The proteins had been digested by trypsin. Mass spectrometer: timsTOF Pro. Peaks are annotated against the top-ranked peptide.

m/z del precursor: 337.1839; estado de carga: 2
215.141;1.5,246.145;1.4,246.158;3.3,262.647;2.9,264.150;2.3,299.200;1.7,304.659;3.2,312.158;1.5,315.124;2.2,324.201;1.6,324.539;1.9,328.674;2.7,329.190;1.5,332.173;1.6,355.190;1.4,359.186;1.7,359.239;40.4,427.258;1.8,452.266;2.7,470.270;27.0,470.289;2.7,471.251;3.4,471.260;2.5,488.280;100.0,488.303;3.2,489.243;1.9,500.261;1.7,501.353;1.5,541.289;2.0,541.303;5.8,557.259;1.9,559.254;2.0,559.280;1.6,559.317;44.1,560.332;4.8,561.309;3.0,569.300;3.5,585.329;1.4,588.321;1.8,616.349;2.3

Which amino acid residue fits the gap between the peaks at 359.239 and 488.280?
Between the peaks lies a gap of 129.041, matching glutamate (E), for which the residue mass is 129.043.

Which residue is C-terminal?
That is arginine (R).

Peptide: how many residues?
The peptide is 7 residues long.

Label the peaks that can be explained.
246.158 y2 +AR, 359.239 y3 +I, 488.280 y4 +E, 559.317 y5 +A, 616.349 y6 +G, 315.124 b4, 470.270 y4-H2O, 471.260 y4-NH3, 541.303 y5-H2O, 328.674 prec-NH3 2+

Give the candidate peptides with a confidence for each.
GGAEIAR
ID confidence: very high, 98%

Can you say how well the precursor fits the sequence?
Calculation gives m/z 337.1850, hence an error of -3.3 ppm.

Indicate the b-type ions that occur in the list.
b4.

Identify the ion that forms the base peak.
The peak at m/z 488.280 belongs to y4, i.e. the last 4 residues (EIAR), charge 1+.

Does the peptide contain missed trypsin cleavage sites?
Missed cleavages: none.